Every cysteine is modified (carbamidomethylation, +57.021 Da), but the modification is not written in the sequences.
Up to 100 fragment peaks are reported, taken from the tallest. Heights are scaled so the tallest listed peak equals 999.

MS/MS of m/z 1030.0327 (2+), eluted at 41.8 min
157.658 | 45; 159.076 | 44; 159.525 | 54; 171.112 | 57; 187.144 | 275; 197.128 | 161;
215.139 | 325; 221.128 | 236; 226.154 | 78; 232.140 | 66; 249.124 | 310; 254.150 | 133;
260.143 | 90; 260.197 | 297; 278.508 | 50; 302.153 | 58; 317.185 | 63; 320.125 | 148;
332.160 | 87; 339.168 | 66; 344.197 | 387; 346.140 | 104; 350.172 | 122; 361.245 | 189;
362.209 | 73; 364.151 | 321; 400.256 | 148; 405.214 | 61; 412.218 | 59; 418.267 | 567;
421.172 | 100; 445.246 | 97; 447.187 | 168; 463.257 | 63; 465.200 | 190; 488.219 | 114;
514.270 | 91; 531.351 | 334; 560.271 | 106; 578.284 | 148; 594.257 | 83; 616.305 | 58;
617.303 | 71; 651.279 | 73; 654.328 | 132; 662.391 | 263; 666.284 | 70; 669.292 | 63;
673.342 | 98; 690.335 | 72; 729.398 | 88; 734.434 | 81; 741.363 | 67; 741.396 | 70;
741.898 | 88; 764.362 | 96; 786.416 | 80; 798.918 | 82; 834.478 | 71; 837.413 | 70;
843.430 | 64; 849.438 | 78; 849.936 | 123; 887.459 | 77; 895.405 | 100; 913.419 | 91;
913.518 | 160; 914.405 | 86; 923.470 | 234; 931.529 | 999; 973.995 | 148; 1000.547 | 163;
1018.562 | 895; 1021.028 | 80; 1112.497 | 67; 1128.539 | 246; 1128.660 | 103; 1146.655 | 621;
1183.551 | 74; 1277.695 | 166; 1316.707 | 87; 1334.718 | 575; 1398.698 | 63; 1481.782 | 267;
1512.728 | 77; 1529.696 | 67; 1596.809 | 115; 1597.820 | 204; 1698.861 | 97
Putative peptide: ITFTDFGMKSPTAMLGTIK (almost certain)
PTMs: none | Calculated monoisotopic mass: 2058.0530 Da | Error: -1.0 ppm | Intensity explained: 77% | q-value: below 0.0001
Assignments: 159.076 -> internal GT; 171.112 -> internal LG; 187.144 -> a2; 197.128 -> b2-H2O; 215.139 -> b2; 221.128 -> internal TF-CO; 249.124 -> internal TF; 260.143 -> internal MK; 260.197 -> y2; 302.153 -> internal MLG; 320.125 -> internal DFG; 332.160 -> internal TFT-H2O; 344.197 -> b3-H2O; 346.140 -> internal FTD-H2O; 350.172 -> internal TFT; 361.245 -> y3; 362.209 -> b3; 364.151 -> internal FTD; 400.256 -> y4-H2O; 418.267 -> y4; 421.172 -> internal TDFG; 445.246 -> b4-H2O; 463.257 -> b4; 465.200 -> internal TFTD; 514.270 -> internal PTAML; 531.351 -> y5; 560.271 -> b5-H2O; 578.284 -> b5; 662.391 -> y6; 690.335 -> b13-H2O++; 741.396 -> y14++; 741.898 -> y14++ isotope; 764.362 -> b7-H2O; 798.918 -> y15++; 834.478 -> y8; 849.438 -> y16++; 849.936 -> y16++ isotope; 895.405 -> b8-H2O; 913.419 -> b8; 913.518 -> y9-H2O; 931.529 -> y9; 1000.547 -> y10-H2O; 1018.562 -> y10; 1021.028 -> p-H2O++; 1128.539 -> b10; 1146.655 -> y11; 1277.695 -> y12; 1316.707 -> y13-H2O; 1334.718 -> y13; 1481.782 -> y14; 1596.809 -> y15; 1597.820 -> y15 isotope

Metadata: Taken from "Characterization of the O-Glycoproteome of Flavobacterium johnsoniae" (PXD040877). Organism(s): Flavobacterium johnsoniae UW101. Sample conditions: strain: UW101; extract: SDS-PAGE gel bands, trypsin digest. Digestion enzyme: trypsin. Instrument used: Orbitrap Fusion Lumos.